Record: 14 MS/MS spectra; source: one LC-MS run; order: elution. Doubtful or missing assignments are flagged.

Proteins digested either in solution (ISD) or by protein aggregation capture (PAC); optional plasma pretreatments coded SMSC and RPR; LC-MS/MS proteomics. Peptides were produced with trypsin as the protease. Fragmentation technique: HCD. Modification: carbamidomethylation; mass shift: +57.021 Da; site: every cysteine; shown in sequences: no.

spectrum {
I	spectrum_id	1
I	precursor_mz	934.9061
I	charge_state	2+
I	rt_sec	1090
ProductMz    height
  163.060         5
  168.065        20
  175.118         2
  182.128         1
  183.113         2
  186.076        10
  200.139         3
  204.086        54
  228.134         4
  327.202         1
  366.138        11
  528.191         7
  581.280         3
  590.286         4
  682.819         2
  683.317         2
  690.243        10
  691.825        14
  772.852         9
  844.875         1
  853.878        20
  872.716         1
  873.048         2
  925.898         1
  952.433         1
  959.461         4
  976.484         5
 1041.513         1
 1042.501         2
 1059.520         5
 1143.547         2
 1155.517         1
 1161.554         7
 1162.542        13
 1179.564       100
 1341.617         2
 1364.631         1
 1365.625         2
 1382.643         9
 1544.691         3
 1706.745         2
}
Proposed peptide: QVVEN[+876.3223]M[+15.9949]TR
Probability: 0.90
Mass error: -0.2 ppm | Bond coverage: 3 of 7 | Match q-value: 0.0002
Peak annotations: 168.07 [HexNAc-2H2O], 175.12 [y(1)], 186.08 [HexNAc-H2O], 200.14 [a(2)], 204.09 [HexNAc], 228.13 [b(2)], 327.20 [b(3)], 366.14 [HexHexNAc], 528.19 [Hex2HexNAc], 772.85 [Y2+Fuc++], 1341.62 [Y1+Fuc], 1544.69 [Y2+Fuc]

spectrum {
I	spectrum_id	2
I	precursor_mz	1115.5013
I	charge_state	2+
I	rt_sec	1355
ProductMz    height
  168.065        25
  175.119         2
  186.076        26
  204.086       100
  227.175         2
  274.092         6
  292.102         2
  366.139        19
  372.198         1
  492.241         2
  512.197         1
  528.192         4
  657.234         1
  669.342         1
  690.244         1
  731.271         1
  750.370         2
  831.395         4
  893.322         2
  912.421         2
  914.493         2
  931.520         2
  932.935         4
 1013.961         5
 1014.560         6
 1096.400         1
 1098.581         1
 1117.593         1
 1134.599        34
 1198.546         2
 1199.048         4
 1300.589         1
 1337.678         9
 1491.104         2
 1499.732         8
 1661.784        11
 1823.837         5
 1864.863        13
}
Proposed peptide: LLLSTDNR carrying about 1298 Da of N-glycan of unsettled composition
Probability: 0.90
Peak annotations: 168.07 [HexNAc-2H2O], 175.12 [y(1)], 186.08 [HexNAc-H2O], 204.09 [HexNAc], 227.18 [b(2)], 366.14 [HexHexNAc], 528.19 [Hex2HexNAc], 669.34 [Y2++], 750.37 [Y3++], 831.40 [Y4++], 912.42 [Y5++], 931.52 [Y0], 1134.60 [Y1], 1337.68 [Y2], 1499.73 [Y3], 1661.78 [Y4], 1823.84 [Y5]

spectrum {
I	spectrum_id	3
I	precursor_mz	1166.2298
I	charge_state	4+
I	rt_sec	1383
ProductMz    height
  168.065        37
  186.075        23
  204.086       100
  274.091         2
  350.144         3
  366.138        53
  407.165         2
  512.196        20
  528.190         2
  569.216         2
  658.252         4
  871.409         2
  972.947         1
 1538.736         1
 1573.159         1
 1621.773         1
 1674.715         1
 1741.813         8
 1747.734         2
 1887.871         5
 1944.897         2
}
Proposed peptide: unidentified

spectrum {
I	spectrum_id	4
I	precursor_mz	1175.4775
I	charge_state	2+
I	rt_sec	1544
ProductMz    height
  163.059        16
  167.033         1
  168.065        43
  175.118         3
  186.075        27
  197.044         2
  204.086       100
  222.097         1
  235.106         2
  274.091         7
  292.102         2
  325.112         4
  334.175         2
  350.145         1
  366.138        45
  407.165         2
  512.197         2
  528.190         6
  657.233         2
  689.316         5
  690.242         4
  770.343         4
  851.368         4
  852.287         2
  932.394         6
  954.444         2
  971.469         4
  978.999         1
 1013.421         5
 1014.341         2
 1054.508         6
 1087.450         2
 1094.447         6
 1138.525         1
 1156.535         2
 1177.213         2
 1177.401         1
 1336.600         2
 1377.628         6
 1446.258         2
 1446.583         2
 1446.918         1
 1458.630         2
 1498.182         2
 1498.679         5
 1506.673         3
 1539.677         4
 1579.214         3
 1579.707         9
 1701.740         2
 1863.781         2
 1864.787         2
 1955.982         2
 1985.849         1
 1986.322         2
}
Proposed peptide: YAVYWNR, glycosylated (about 1378 Da of glycan, composition uncertain)
Probability: 0.90
Peak annotations: 168.07 [HexNAc-2H2O], 175.12 [y(1)], 186.08 [HexNAc-H2O], 204.09 [HexNAc], 235.11 [b(2)], 334.18 [b(3)], 366.14 [HexHexNAc], 528.19 [Hex2HexNAc], 689.32 [Y2++], 770.34 [Y3++], 851.37 [Y4++], 932.39 [Y5++], 971.47 [Y0], 1377.63 [Y2], 1539.68 [Y3], 1701.74 [Y4], 1863.78 [Y5], 1864.79 [Y5 13C]

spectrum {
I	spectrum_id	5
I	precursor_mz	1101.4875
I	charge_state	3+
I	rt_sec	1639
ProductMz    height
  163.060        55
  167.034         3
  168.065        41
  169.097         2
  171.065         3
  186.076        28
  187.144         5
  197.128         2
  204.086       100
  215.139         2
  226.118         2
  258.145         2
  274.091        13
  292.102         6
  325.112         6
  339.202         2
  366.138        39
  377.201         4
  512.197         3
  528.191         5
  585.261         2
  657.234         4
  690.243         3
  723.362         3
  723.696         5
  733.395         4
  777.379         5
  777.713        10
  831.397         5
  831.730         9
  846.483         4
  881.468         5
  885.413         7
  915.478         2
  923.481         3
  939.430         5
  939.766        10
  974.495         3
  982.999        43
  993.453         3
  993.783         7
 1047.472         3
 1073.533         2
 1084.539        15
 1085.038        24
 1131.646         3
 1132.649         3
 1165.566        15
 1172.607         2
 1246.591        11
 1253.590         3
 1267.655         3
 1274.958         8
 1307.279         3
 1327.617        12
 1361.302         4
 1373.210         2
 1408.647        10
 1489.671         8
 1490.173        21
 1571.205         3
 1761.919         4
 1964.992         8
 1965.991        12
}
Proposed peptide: VPLQSAHLYYNVTEK with an N-glycan of about 1541 Da, composition not settled
Probability: 0.90
Peak annotations: 168.07 [HexNAc-2H2O], 186.08 [HexNAc-H2O], 197.13 [b(2)], 204.09 [HexNAc], 258.15 [y(2)-H2O], 339.20 [internal PLQ], 366.14 [HexHexNAc], 377.20 [y(3)], 528.19 [Hex2HexNAc], 723.36 [Y2+++], 723.70 [Y2+++ 13C], 733.40 [b(7)], 777.38 [Y3+++], 777.71 [Y3+++ 13C], 831.40 [Y4+++], 831.73 [Y4+++ 13C], 846.48 [b(8)], 881.47 [Y0++], 885.41 [Y5+++], 983.00 [Y1++], 1084.54 [Y2++], 1085.04 [Y2++ 13C], 1165.57 [Y3++], 1172.61 [b(10)], 1246.59 [Y4++], 1327.62 [Y5++], 1761.92 [Y0], 1964.99 [Y1], 1965.99 [Y1 13C]

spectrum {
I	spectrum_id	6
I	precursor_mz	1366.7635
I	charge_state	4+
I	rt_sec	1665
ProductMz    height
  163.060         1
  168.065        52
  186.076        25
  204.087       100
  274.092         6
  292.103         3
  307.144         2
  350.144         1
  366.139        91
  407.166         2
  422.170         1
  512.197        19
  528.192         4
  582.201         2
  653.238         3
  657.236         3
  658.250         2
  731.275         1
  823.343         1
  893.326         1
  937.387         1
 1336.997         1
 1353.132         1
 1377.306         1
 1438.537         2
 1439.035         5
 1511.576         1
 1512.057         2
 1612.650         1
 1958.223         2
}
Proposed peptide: CDYYGCNQTADDCLNGLACDCK plus an N-glycan near 2791 Da; its composition is open
Probability: 0.90
Peak annotations: 168.07 [HexNAc-2H2O], 186.08 [HexNAc-H2O], 204.09 [HexNAc], 307.14 [y(2)], 366.14 [HexHexNAc], 422.17 [y(3)], 512.20 [HexHexNAcFuc], 528.19 [Hex2HexNAc], 582.20 [y(4)], 653.24 [y(5)], 823.34 [y(7)], 937.39 [y(8)], 1337.00 [Y0++], 1438.54 [Y1++], 1439.04 [Y1++ 13C], 1612.65 [y(14)]

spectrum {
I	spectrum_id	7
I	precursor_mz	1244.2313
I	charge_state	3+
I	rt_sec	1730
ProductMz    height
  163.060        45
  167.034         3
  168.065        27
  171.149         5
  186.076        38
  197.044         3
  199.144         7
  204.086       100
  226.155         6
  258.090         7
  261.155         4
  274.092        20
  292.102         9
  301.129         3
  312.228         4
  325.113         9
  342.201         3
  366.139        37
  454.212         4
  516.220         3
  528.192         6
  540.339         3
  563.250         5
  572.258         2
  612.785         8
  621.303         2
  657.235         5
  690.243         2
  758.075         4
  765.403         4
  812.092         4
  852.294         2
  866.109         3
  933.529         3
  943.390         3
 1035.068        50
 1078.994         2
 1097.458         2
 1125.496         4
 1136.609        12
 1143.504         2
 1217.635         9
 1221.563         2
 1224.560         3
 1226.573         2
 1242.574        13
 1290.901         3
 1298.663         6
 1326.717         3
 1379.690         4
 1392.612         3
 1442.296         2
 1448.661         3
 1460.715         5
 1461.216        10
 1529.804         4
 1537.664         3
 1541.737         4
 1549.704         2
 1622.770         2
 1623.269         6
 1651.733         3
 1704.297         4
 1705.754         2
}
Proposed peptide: VVLLDPKPVANVTCVNK plus an N-glycan near 1865 Da; its composition is open
Probability: 0.90
Peak annotations: 168.07 [HexNAc-2H2O], 171.15 [a(2)], 186.08 [HexNAc-H2O], 199.14 [b(2)], 204.09 [HexNAc], 226.16 [internal PK], 261.16 [y(2)], 312.23 [b(3)], 342.20 [internal LLD], 366.14 [HexHexNAc], 528.19 [Hex2HexNAc], 540.34 [b(5)], 621.30 [y(5)], 758.08 [Y2+++], 812.09 [Y3+++], 866.11 [Y4+++], 933.53 [Y0++], 1035.07 [Y1++], 1136.61 [Y2++], 1217.64 [Y3++], 1298.66 [Y4++], 1326.72 [y(12)], 1379.69 [Y5++]

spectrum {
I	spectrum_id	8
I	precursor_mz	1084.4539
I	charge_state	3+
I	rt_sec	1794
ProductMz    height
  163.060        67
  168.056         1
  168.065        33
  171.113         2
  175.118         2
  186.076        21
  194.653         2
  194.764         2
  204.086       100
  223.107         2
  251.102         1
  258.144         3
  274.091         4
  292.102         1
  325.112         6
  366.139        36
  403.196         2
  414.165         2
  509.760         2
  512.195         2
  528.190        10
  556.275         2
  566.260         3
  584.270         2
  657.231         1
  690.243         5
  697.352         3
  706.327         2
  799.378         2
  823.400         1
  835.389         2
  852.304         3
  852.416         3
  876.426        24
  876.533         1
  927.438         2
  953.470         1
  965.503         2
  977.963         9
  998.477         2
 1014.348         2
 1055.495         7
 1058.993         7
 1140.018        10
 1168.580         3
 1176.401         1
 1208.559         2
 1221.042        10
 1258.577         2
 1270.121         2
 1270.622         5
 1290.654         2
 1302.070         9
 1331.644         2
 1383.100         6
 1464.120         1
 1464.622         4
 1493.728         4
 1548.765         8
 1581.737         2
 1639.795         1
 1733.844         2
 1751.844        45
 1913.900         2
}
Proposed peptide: GISYYIGAQSNFTK, glycosylated (about 1703 Da of glycan, composition uncertain)
Probability: 0.90
Peak annotations: 168.07 [HexNAc-2H2O], 171.11 [b(2)], 186.08 [HexNAc-H2O], 204.09 [HexNAc], 223.11 [internal SY-CO], 251.10 [internal SY], 258.14 [b(3)], 366.14 [HexHexNAc], 403.20 [b(4)-H2O], 414.17 [internal SYY], 528.19 [Hex2HexNAc], 556.28 [y(10)-NH3++], 566.26 [b(5)-H2O], 584.27 [b(5)], 697.35 [b(6)], 706.33 [Y3+++], 835.39 [y(8)-NH3], 852.42 [y(8)], 876.43 [Y1++], 953.47 [b(9)], 965.50 [y(9)], 977.96 [Y2++], 1058.99 [Y3++], 1140.02 [Y4++], 1221.04 [Y5++], 1548.77 [Y0], 1751.84 [Y1]

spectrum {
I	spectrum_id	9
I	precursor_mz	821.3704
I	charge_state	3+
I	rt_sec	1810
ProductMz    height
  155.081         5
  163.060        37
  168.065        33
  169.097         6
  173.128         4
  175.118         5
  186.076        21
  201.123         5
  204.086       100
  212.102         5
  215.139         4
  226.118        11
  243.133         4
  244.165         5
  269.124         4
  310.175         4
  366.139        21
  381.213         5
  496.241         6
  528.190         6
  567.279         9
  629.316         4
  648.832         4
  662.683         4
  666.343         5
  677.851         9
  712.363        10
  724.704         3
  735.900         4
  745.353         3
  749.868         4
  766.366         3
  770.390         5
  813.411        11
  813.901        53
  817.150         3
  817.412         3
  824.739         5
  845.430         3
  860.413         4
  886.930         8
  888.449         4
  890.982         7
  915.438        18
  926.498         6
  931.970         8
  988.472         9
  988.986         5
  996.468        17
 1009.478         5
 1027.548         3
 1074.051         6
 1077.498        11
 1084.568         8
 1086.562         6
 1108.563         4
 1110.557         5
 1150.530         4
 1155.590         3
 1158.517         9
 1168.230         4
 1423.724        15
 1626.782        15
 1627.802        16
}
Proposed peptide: AGPN[+1038.3751]GTLFVADAYK
Probability: 0.90
Mass error: -0.0 ppm | Bond coverage: 10 of 13 | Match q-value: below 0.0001
Peak annotations: 155.08 [internal GP], 168.07 [HexNAc-2H2O], 186.08 [HexNAc-H2O], 204.09 [HexNAc], 212.10 [internal PN], 215.14 [internal TL], 226.12 [b(3)], 269.12 [internal GPN], 310.18 [y(2)], 366.14 [HexHexNAc], 381.21 [y(3)], 496.24 [y(4)], 528.19 [Hex2HexNAc], 567.28 [y(5)], 666.34 [y(6)], 712.36 [Y0++], 813.41 [y(7)], 813.90 [Y1++], 886.93 [Y1+Fuc++], 915.44 [Y2++], 926.50 [y(8)], 988.47 [Y2+Fuc++], 996.47 [Y3++], 1027.55 [y(9)], 1077.50 [Y4++], 1084.57 [y(10)], 1158.52 [Y5++], 1423.72 [Y0], 1626.78 [Y1]

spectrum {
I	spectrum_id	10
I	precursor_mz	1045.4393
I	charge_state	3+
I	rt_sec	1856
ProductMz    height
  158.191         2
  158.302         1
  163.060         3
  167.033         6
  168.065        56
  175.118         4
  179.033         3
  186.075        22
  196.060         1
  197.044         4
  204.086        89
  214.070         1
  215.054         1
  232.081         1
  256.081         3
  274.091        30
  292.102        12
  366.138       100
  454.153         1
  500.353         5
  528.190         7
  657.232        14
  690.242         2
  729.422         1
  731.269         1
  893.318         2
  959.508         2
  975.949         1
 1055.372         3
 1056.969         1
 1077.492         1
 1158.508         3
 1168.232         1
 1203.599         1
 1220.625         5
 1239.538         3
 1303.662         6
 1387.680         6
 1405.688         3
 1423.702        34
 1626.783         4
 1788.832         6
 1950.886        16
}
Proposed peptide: N[+1913.6770]FTENDLLVR
Probability: 0.90
Mass error: -0.2 ppm | Bond coverage: 4 of 9 | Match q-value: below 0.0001
Peak annotations: 168.07 [HexNAc-2H2O], 175.12 [y(1)], 186.08 [HexNAc-H2O], 204.09 [HexNAc], 274.09 [NeuAc-H2O], 292.10 [NeuAc], 366.14 [HexHexNAc], 500.35 [y(4)], 528.19 [Hex2HexNAc], 657.23 [HexHexNAcNeuAc], 729.42 [y(6)], 959.51 [y(8)], 975.95 [Y4++], 1056.97 [Y5++], 1220.63 [Y0], 1423.70 [Y1], 1626.78 [Y2], 1788.83 [Y3], 1950.89 [Y4]

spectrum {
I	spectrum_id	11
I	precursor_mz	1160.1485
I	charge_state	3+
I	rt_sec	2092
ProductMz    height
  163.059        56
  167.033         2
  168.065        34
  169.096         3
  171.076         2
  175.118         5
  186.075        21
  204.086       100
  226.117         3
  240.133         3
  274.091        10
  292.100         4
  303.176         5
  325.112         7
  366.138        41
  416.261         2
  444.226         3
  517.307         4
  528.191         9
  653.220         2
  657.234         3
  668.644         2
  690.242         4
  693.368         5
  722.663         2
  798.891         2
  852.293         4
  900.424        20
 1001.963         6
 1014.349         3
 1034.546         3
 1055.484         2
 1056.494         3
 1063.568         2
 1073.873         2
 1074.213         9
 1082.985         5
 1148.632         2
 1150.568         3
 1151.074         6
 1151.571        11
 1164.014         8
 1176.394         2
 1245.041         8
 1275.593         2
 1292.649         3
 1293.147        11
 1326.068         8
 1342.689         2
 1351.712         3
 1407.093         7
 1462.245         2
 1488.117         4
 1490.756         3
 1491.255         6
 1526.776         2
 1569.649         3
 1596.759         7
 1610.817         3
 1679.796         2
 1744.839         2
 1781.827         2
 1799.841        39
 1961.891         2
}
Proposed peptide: DMSDGFISNLTIQR carrying about 1882 Da of N-glycan of unsettled composition
Probability: 0.90
Peak annotations: 168.07 [HexNAc-2H2O], 175.12 [y(1)], 186.08 [HexNAc-H2O], 204.09 [HexNAc], 274.09 [NeuAc-H2O], 292.10 [NeuAc], 303.18 [y(2)], 366.14 [HexHexNAc], 416.26 [y(3)], 517.31 [y(4)], 528.19 [Hex2HexNAc], 653.22 [b(6)], 657.23 [HexHexNAcNeuAc], 798.89 [Y0++], 900.42 [Y1++], 1001.96 [Y2++], 1082.99 [Y3++], 1148.63 [y(10)], 1164.01 [Y4++], 1245.04 [Y5++], 1596.76 [Y0], 1799.84 [Y1]

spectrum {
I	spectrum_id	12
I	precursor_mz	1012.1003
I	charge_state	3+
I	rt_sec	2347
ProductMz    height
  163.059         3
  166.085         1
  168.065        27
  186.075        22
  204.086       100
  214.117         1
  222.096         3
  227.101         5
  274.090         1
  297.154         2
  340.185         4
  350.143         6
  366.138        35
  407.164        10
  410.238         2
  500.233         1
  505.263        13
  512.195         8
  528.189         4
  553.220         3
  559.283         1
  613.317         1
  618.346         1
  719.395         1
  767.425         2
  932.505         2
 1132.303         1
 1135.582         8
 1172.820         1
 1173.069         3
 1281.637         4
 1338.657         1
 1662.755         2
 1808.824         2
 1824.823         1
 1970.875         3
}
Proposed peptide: NVTLPEIF plus an N-glycan near 2102 Da; its composition is open
Probability: 0.90
Peak annotations: 166.09 [y(1)], 168.07 [HexNAc-2H2O], 186.08 [HexNAc-H2O], 204.09 [HexNAc], 214.12 [b(2)], 227.10 [internal PE], 297.15 [b(3)-H2O], 340.19 [internal LPE], 366.14 [HexHexNAc], 410.24 [b(4)-H2O], 505.26 [y(4)], 512.20 [HexHexNAcFuc], 528.19 [Hex2HexNAc], 618.35 [y(5)], 719.40 [y(6)], 767.43 [b(7)], 932.51 [Y0], 1135.58 [Y1], 1281.64 [Y1+Fuc], 1338.66 [Y2], 1662.76 [Y4], 1824.82 [Y5]

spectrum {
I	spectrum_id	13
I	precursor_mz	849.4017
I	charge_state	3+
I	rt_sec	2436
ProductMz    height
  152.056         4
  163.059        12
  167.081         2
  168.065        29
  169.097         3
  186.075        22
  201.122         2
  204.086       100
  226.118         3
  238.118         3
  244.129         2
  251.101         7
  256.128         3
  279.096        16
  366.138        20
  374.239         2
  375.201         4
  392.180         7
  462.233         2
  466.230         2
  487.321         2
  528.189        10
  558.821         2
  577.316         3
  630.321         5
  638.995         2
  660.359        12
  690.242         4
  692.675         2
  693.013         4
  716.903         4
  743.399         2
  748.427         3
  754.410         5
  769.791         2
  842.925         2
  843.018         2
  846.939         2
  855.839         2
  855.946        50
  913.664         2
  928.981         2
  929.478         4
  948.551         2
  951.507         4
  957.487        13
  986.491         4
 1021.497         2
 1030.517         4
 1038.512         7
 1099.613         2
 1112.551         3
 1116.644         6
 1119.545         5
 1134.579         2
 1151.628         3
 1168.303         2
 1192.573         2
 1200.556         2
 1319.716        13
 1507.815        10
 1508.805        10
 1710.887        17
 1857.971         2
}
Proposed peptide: YDLPASINFILN[+1038.3751]K
Probability: 0.90
Mass error: -0.0 ppm | Bond coverage: 6 of 12 | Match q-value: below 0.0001
Peak annotations: 168.07 [HexNAc-2H2O], 169.10 [internal PA], 186.08 [HexNAc-H2O], 201.12 [internal SI], 204.09 [HexNAc], 238.12 [internal PAS-H2O], 244.13 [y(2)-NH3], 251.10 [a(2)], 256.13 [internal PAS], 279.10 [b(2)], 366.14 [HexHexNAc], 374.24 [y(3)], 375.20 [internal INF], 392.18 [b(3)], 462.23 [internal SINF], 487.32 [y(4)], 528.19 [Hex2HexNAc], 558.82 [y(10)++], 630.32 [internal PASINF], 692.68 [Y3+++], 693.01 [Y3+++ 13C], 748.43 [y(6)], 754.41 [Y0++], 855.95 [Y1++], 928.98 [Y1+Fuc++], 929.48 [Y1+Fuc++ 13C], 948.55 [y(8)], 957.49 [Y2++], 1021.50 [b(9)], 1030.52 [Y2+Fuc++], 1038.51 [Y3++], 1099.61 [y(10)-NH3], 1116.64 [y(10)], 1119.55 [Y4++], 1134.58 [b(10)], 1200.56 [Y5++], 1507.82 [Y0], 1710.89 [Y1]

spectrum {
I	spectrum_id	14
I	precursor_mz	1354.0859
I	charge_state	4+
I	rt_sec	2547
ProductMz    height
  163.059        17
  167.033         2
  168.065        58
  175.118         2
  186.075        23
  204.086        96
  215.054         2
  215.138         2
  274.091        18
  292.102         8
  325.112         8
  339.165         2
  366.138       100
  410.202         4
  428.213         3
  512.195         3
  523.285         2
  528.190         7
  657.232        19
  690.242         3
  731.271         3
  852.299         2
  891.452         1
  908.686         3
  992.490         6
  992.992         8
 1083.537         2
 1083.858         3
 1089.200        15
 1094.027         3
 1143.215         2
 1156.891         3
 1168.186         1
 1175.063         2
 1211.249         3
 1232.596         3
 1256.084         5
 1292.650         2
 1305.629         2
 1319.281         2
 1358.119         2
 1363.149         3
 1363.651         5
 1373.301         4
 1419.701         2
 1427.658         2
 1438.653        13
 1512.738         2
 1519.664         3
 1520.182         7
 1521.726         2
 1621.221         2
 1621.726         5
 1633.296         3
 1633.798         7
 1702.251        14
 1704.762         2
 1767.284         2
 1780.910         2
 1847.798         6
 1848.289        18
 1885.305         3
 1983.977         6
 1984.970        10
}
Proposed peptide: no peptide assigned